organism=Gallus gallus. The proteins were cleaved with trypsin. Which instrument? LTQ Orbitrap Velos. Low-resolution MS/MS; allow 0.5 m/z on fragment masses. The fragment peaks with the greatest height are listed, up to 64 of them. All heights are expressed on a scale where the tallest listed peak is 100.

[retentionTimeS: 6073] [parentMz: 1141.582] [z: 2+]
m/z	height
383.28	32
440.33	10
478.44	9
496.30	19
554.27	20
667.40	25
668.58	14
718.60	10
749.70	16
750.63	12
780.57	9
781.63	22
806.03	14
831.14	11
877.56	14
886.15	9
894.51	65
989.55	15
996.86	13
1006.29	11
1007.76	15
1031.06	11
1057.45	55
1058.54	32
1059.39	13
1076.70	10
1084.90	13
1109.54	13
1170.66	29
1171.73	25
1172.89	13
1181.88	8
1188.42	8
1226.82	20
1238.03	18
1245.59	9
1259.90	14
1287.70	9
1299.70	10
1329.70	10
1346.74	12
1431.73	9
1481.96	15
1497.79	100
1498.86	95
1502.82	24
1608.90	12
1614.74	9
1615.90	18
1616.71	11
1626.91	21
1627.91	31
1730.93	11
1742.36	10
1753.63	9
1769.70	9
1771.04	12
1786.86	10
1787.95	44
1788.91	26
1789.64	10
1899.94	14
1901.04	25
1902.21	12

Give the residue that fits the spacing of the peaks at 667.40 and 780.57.
A gap of 113.17 fits leucine or isoleucine (L/I), residue mass 113.08.

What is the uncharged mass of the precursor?
The m/z less the proton mass (1.00728), all multiplied by 2, is 2281.149 Da.

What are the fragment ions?
1497.79 [y12], 1498.86 [y12 isotope], 894.51 [y7], 1057.45 [y8], 383.28 [b4], 1058.54 [y8 isotope], 1170.66 [y9], 1171.73 [y9 isotope], 667.40 [y5], 1502.82 [b13], 1626.91 [y13], 554.27 [y4], 496.30 [b5], 1615.90 [b14], 749.70 [y12^2], 1899.94 [y15], 877.56 [y7-NH3], 668.58 [y5 isotope], 1616.71 [b14 isotope], 1786.86 [y14], 440.33 [y3], 1299.70 [y10], 780.57 [y6], 478.44 [b5-H2O]

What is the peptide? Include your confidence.
[Acetyl]-AGVLLC[Carbamidomethyl]EPTELYNILNQHR
Match confidence: confident, 99%
Lower-ranked matches: none close

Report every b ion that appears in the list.
b4, b5, b13 and b14.

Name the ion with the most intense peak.
The ion observed at m/z 1497.79 is y12. It represents the last 12 residues (PTELYNILNQHR), charge 1+.